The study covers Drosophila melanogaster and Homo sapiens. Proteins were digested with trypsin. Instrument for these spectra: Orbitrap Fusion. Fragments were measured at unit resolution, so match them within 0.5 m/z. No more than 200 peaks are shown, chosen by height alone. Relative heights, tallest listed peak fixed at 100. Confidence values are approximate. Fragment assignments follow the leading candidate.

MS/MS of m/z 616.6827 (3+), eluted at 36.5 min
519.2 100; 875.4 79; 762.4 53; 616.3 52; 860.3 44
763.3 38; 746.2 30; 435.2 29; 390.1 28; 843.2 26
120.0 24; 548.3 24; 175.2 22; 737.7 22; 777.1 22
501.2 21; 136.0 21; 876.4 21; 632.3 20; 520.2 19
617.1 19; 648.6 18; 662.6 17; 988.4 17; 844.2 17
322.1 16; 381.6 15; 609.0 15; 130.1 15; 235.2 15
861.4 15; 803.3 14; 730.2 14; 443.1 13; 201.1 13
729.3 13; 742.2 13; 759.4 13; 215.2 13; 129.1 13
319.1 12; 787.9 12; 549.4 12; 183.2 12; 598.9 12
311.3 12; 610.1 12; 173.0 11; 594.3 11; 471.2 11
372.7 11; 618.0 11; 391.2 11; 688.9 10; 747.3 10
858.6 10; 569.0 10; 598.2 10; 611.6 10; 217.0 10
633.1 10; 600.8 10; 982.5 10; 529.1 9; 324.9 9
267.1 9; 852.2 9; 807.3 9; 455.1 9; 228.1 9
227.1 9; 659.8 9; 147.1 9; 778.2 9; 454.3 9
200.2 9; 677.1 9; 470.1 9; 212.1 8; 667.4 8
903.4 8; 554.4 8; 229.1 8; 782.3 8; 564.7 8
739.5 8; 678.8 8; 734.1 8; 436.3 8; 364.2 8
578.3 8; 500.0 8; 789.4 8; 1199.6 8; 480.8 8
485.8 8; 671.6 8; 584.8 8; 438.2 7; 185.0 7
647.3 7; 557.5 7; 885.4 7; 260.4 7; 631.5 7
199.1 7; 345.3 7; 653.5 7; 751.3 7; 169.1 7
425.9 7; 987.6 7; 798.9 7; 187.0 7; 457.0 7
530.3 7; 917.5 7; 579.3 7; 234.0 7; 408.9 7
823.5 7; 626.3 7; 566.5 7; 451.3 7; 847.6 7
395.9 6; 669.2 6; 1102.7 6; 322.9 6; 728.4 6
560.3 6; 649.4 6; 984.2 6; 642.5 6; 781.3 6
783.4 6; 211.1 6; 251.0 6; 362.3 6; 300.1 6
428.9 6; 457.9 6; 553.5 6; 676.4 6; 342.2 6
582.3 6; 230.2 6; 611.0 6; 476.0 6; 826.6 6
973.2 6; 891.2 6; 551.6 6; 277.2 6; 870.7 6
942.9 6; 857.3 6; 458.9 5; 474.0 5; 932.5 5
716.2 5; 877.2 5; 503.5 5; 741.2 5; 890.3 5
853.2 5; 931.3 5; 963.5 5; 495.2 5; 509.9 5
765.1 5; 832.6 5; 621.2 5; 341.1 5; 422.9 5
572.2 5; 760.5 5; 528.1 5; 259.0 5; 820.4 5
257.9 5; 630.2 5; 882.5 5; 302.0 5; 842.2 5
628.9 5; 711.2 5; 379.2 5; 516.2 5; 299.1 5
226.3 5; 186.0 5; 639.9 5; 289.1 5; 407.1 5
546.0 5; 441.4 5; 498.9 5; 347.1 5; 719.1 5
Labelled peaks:
- y1, 175.2
- b2, 185.0
- y3, 319.1
- b3, 322.1
- b7 2+, 381.6
- y4, 390.1
- y4 isotope, 391.2
- b4, 435.2
- b4 isotope, 436.3
- y5-H2O, 501.2
- y5, 519.2
- y5 isotope, 520.2
- b5, 548.3
- b11 2+, 609.0
- y6, 632.3
- y6 isotope, 633.1
- b6, 647.3
- y7, 746.2
- y7 isotope, 747.3
- b7, 762.4
- y8, 860.3
- y8 isotope, 861.4
- b8, 875.4
- b8 isotope, 876.4
Best match: LAHLIVDLLNNIEAGSR [secure, 99%]
PTMs: none; Chemical formula: C81H138N24O25; Mass error: -0.1 ppm; Backbone bonds with an ion: 14 of 16; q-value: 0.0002; Source protein: Integrator complex subunit 5 (omd, Q9VFS6)